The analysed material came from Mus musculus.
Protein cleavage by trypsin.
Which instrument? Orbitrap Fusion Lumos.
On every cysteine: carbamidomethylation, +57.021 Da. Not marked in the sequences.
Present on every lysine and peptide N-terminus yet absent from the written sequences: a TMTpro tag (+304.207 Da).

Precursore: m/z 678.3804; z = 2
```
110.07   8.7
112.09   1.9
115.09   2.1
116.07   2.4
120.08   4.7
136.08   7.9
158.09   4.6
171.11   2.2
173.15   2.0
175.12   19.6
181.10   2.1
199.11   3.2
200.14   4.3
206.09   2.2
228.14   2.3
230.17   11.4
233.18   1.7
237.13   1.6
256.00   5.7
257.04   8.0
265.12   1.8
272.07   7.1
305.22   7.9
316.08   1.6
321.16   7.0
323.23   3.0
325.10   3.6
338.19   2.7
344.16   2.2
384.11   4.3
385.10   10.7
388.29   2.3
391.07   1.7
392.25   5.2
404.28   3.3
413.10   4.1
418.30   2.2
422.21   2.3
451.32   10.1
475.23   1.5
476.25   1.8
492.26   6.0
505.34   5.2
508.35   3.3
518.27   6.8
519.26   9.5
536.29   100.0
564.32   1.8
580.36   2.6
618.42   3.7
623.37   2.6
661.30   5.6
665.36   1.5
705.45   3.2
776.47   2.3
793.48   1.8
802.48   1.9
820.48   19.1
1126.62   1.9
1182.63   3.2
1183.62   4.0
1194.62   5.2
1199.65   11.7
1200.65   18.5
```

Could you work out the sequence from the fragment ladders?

At charge 2+, a precursor m/z of 678.3804 gives a neutral mass of 1354.746 Da.

y ladder as read from the C-terminus, with water plus a proton (19.018) as the base:
y1 175.12: +156.10 = R
y2 338.19: +163.07 = Y
y4 536.29: +198.10 = a gap consistent with P + T
Final y -> MH+: 819.46 = an unassigned stretch

b fragments, read from the N-terminus, starting with one proton (1.007):
b1 392.25: +391.24 = S with the terminal +304.21
b2 505.34: +113.09 = L/I
b3 618.42: +113.08 = L/I
b4 705.45: +87.03 = S
b5 820.48: +115.03 = D

These singly charged ions give only part of the sequence: SLLSD<198.10>YR. Any L could be I.

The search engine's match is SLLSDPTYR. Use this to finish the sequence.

198.10 = PT (calculated 198.100)
Whole peptide: calculated 1354.742 Da, measured 1354.746.

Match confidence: 0.99
Marked peaks:
* 175.12 = y1
* 338.19 = y2
* 536.29 = y4
* 392.25 = b1
* 505.34 = b2
* 618.42 = b3
* 705.45 = b4
* 820.48 = b5
* 158.09 = y1-NH3
* 321.16 = y2-NH3
* 422.21 = y3-NH3
* 518.27 = y4-H2O
* 519.26 = y4-NH3
* 802.48 = b5-H2O
* 171.11 = int PT-CO
* 181.10 = int PT-H2O
* 199.11 = int PT
* 237.13 = int TY-CO
* 265.12 = int TY
* 112.09 = imm R-NH3
* 136.08 = imm Y
* 305.22 = whole tag